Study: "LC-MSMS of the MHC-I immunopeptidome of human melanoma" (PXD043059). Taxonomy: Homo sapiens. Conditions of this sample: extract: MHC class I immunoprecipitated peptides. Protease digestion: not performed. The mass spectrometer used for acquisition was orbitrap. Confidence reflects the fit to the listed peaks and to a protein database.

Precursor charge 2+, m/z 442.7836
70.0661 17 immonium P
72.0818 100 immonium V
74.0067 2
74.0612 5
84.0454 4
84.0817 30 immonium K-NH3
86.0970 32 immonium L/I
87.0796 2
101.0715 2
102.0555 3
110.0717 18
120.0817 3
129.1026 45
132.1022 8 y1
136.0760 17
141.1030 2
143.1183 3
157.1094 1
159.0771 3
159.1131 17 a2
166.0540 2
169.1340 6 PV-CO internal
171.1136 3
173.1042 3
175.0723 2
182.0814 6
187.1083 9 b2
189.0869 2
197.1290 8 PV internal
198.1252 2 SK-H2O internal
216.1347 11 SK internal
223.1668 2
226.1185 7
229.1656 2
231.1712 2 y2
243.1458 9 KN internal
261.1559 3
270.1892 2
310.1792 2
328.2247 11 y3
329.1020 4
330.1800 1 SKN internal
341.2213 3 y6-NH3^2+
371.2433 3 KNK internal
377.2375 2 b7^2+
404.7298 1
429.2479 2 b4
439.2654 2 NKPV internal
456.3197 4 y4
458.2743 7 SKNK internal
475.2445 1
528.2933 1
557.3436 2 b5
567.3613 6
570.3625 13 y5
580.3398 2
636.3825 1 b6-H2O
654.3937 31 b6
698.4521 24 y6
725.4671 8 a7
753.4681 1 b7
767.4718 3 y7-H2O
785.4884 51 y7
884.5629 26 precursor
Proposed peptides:
1. VSKNKPVL (0.99)
Modifications: none
Formula: C40H73N11O11
Monoisotopic mass: 883.5491 Da
Mass error: +4.0 ppm
Explained intensity: 74%
Backbone bonds with an ion: 7 of 7
Observed mass: 883.553 Da
Order not fixed by the main ion series: none